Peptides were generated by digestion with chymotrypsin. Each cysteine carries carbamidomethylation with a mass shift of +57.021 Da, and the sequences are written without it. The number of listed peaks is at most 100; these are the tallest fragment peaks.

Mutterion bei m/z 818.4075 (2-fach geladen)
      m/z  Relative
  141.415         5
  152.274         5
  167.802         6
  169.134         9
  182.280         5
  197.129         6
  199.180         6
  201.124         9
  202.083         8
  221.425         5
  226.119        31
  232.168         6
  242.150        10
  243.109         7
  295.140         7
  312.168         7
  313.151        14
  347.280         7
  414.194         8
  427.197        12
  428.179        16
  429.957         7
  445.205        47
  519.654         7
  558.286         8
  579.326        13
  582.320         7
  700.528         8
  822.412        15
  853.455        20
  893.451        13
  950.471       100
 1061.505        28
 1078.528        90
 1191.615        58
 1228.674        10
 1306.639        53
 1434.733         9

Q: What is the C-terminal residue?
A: Y, that is, tyrosine.

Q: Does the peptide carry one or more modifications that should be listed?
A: Nope.

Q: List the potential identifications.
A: SNKDIQGANERLQY
P(correct): 0.99

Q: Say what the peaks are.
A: {"b2": 202.08, "internal-IQ": 242.15, "internal-GAN": 243.11, "b3-H2O": 312.17, "b3-NH3": 313.15, "b4-H2O": 427.20, "b4-NH3": 428.18, "b4": 445.21, "b5": 558.29, "y4": 579.33, "y6": 822.41, "y7": 893.45, "y8": 950.47, "y9-NH3": 1061.51, "y9": 1078.53, "y10": 1191.62, "y11": 1306.64, "y12": 1434.73}

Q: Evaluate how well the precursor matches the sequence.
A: The m/z should be 818.4079 in theory, so the error is -0.5 ppm.

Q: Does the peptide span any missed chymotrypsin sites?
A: 1 in total, after L12.

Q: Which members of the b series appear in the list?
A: b2, b4 and b5.